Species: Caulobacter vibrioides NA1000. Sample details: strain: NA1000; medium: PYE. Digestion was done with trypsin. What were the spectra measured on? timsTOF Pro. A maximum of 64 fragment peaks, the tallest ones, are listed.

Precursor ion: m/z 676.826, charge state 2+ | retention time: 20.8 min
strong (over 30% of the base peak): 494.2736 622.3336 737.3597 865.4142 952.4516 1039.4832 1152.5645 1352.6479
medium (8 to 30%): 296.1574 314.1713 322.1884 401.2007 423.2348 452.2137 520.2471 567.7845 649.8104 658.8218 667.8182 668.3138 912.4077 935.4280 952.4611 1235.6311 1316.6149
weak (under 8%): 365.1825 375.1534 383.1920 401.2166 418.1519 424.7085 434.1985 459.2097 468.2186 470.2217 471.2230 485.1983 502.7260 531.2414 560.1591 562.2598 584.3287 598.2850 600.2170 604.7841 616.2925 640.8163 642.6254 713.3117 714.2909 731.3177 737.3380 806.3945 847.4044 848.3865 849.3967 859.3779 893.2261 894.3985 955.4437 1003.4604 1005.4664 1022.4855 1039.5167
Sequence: EALSSQDQATFR (0.99)
Modified residues: none
Formula: C56H89N17O22
Explained intensity: 75%
Bond coverage: 9 of 11
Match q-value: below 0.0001
Species: Caulobacter vibrioides
Neutral mass: 1351.637 Da
Fragment ions: b3-H2O = 296.1574, b3 = 314.1713, y2 = 322.1884, b4-H2O = 383.1920, b4 = 401.2007, y3 = 423.2348, y8-NH3²⁺ = 468.2186, b5-H2O = 470.2217, y4 = 494.2736, y9²⁺ = 520.2471, y10-H2O²⁺ = 567.7845, b6-H2O = 598.2850, b6 = 616.2925, y5 = 622.3336, prec-H2O²⁺ = 667.8182, prec-NH3²⁺ = 668.3138, b7-H2O = 713.3117, b7-NH3 = 714.2909, b7 = 731.3177, y6 = 737.3597, y7-H2O = 847.4044, y7-NH3 = 848.3865, b8 = 859.3779, y7 = 865.4142, b9-H2O = 912.4077, y8-NH3 = 935.4280, y8 = 952.4516, y9 = 1039.4832, y10 = 1152.5645, prec = 1352.6479